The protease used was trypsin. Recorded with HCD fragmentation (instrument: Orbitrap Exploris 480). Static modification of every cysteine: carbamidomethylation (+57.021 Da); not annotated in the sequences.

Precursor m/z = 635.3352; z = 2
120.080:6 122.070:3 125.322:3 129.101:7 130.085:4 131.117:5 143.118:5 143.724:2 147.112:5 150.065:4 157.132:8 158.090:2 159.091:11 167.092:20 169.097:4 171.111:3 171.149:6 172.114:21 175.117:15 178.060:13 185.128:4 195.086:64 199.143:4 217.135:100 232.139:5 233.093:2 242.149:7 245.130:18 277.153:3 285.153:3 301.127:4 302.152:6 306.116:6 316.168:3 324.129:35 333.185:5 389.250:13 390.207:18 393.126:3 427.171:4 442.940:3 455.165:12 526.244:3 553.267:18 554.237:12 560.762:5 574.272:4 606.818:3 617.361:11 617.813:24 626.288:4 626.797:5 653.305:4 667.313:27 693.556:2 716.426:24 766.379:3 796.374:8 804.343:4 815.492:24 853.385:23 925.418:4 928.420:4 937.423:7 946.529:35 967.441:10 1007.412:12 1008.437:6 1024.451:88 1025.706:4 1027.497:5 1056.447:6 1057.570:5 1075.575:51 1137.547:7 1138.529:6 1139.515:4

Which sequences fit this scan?
GHEMVVIDTLR
P(correct): 99%

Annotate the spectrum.
195.086 b2; 1075.575 y9; 324.129 b3; 946.529 y8; 815.492 y7; 716.426 y6; 167.092 a2; 175.117 y1; 389.250 y3; 455.165 b4; 554.237 b5; 617.361 y5; 306.116 b3-H2O; 1057.570 y9-H2O; 427.171 a4; 653.305 b6; 766.379 b7; 606.818 y10++; 526.244 a5; 158.090 y1-NH3
Likely interfering peptide: MIGNWNYGTGR (2+), giving 232.139 y2; 245.130 b2; 302.152 b3; 333.185 y3; 390.207 y4; 553.267 y5; 667.313 y6; 853.385 y7; 1024.451 y9